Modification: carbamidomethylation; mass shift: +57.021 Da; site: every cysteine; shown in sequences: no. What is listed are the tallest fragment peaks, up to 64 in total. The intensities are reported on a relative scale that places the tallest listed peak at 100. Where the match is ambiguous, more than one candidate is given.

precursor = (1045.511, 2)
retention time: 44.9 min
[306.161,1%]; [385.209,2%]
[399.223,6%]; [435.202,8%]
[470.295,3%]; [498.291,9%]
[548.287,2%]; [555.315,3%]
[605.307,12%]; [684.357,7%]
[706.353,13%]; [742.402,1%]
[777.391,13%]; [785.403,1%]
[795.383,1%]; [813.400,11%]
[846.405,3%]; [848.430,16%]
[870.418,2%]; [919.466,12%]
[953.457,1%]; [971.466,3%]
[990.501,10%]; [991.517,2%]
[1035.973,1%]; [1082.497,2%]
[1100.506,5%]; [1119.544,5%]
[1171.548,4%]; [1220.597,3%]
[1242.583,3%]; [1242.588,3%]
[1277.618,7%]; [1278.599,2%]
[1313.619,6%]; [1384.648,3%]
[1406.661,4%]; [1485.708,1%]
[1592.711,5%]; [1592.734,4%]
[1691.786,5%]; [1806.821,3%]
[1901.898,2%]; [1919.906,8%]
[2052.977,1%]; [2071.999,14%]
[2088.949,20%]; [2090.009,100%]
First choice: GIIDREM[+15.9949]TYDEYLAEKK
Assignment confidence: 90%
Could also be: nothing close
Mods: oxidation on M7; Elemental formula: C91H144N22O32S; Theoretical neutral mass: 2089.0038 Da; Share of listed intensity explained: 44%; Bond coverage: 5 of 16; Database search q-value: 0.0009; Protein: Probable ATP-binding protein YbiT (D1631_01175, A0A3M7LGC0); Protein positions: 514-530; Residues whose order the peaks leave open: G1-I2, M7-K17
Peak labels:
2090.009 → precursor
813.400 → b7-H2O
1919.906 → y15
684.357 → b6
399.223 → b4
1691.786 → y13
1406.661 → y11
1242.588 → y10-NH3
1806.821 → y14
555.315 → b5
846.405 → y13++
1901.898 → y15-H2O

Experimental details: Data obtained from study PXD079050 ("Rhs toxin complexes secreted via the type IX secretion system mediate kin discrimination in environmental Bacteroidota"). The sample originates from Chryseobacterium nematophagum. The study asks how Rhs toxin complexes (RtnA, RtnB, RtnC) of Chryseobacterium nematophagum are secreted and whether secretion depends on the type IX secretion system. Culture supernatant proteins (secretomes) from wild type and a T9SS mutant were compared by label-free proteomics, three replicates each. Sample details: material: culture supernatant (secreted proteins); genotype: wild type; time: overnight culture; extract: TCA precipitation. Proteins were proteolysed with trypsin. Spectrometer: timsTOF HT.